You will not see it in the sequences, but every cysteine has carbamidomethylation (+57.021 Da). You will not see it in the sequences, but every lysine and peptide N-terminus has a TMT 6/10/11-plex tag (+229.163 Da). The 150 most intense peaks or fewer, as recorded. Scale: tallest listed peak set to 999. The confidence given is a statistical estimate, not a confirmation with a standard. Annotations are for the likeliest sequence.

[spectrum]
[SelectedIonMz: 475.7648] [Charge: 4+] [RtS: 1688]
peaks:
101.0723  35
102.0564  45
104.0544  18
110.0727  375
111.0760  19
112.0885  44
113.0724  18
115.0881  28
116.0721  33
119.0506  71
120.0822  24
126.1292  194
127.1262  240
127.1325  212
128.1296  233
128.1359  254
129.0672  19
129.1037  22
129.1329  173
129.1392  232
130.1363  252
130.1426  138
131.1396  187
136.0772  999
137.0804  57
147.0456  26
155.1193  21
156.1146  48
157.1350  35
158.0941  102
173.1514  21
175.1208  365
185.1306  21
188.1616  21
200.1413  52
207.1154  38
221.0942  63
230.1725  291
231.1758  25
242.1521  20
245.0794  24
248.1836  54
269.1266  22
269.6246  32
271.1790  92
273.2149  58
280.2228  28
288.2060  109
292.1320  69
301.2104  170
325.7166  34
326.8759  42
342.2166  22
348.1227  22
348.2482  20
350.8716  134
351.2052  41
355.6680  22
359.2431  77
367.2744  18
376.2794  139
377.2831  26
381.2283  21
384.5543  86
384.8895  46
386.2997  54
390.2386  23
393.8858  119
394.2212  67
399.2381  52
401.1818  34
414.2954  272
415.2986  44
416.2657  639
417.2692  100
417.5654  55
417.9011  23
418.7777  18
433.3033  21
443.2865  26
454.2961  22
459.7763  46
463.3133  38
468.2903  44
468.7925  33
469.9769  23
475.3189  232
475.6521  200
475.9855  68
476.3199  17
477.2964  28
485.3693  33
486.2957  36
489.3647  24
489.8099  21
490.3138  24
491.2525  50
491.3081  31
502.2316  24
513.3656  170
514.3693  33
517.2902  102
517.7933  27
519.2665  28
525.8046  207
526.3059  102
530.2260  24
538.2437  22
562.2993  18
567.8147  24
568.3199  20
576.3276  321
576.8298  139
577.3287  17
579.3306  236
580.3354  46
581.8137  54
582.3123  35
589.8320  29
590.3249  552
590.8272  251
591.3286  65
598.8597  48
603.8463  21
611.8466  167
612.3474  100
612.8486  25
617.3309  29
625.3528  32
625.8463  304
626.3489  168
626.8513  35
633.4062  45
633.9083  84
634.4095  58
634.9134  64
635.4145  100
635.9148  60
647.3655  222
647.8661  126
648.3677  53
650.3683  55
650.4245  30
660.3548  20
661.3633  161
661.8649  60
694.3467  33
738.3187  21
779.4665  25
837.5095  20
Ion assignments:
175.1208,y1 +R
288.2060,y2 +L
359.2431,y3 +A
416.2657,y4 +G
579.3306,y5 +Y
650.3683,y6 +A
694.3467,y12^2
301.2104,b1 +A
414.2954,b2 +L
513.3656,b3 +V
650.4245,b4 +H
325.7166,b4^2
779.4665,b5 +E
390.2386,b5^2
468.2903,b6^2 +R
525.8046,b7^2 +D
350.8716,b7^3
590.3249,b8^2 +E
393.8858,b8^3
625.8463,b9^2 +A
417.5654,b9^3
661.3633,b10^2 +A
158.0941,y1-NH3
271.1790,y2-NH3
342.2166,y3-NH3
399.2381,y4-NH3
562.2993,y5-NH3
381.2283,b5-H2O^2
459.7763,b6-NH3^2
517.2902,b7-NH3^2
581.8137,b8-NH3^2
617.3309,b9-NH3^2
273.2149,a1
386.2997,a2
485.3693,a3
101.0723,internal GA-CO
129.0672,internal GA
157.1350,internal AL-CO
185.1306,internal AL
221.0942,internal YG
242.1521,internal GAL
245.0794,internal DE
292.1320,internal AYG
401.1818,internal ERD
530.2260,internal ERDE
538.2437,internal HERD
102.0564,imm(E)
110.0727,imm(H)
112.0885,imm(R-NH3)
136.0772,imm(Y)
230.1725,cleaved tag
126.1292,reporter
127.1262,reporter
127.1325,reporter
128.1296,reporter
128.1359,reporter
129.1329,reporter
129.1392,reporter
130.1363,reporter
130.1426,reporter
131.1396,reporter
111.0760,imm(H) isotope
137.0804,imm(Y) isotope
231.1758,cleaved tag isotope
351.2052,b7^3 isotope
394.2212,b8^3 isotope
415.2986,b2 isotope
417.2692,y4 isotope
417.9011,b9^3 isotope
468.7925,b6^2 isotope
514.3693,b3 isotope
517.7933,b7-NH3^2 isotope
526.3059,b7^2 isotope
580.3354,y5 isotope
582.3123,b8-NH3^2 isotope
590.8272,b8^2 isotope
591.3286,b8^2 2nd isotope
626.3489,b9^2 isotope
626.8513,b9^2 2nd isotope
661.8649,b10^2 isotope
Peptide: ALVHERDEAAYGALR (99%)
Modifications: only the fixed ones
Calculated mass: 1899.0165 Da
Share of listed intensity explained: 73%
Backbone bonds with an ion: 14 of 14
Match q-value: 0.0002

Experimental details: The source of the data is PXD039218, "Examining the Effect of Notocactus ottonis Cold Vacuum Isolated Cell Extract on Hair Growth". Experimental condition: organism: Mus musculus; material: skin; treatment: vehicle (propylene glycol, ethanol, water); time: 1 week; fraction: 4. The proteins were cleaved with trypsin. Fragment spectra were generated by HCD and measured on Q Exactive.